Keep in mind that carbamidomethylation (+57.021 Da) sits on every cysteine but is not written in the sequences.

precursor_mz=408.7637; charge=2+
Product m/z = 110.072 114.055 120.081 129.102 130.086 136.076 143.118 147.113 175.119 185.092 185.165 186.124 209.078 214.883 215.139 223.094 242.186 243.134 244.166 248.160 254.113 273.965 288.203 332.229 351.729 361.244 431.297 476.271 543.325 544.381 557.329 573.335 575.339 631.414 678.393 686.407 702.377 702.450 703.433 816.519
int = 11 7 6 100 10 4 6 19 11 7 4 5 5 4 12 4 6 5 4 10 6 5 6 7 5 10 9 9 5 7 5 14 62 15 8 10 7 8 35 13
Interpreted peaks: 147.11 = y1, 248.16 = y2, 361.24 = y3, 476.27 = y4, 575.34 = y5, 703.43 = y6, 242.19 = b2, 129.10 = y1-H2O, 130.09 = y1-NH3, 557.33 = y5-H2O, 686.41 = y6-NH3, 816.52 = p
Candidate peptides:
  LKVDLTK, probability 98%
Modifications: none
Monoisotopic mass: 815.5117 Da
Mass error: +1.5 ppm
Explained intensity: 60%
Cleavages seen: 6 of 6
Organism: Homo sapiens
Observed mass: 815.513 Da

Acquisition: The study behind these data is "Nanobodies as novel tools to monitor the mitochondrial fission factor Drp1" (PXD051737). Organism of origin: Homo sapiens. Sample conditions: strain: U2OS; material: cell lysate pull-down (bound fraction); extract: nanotrap immunoprecipitation. The enzyme used for digestion was trypsin. The measurements were made on Q Exactive HF. Fragment m/z values are singly charged equivalents where a charge could be assigned, and as recorded otherwise.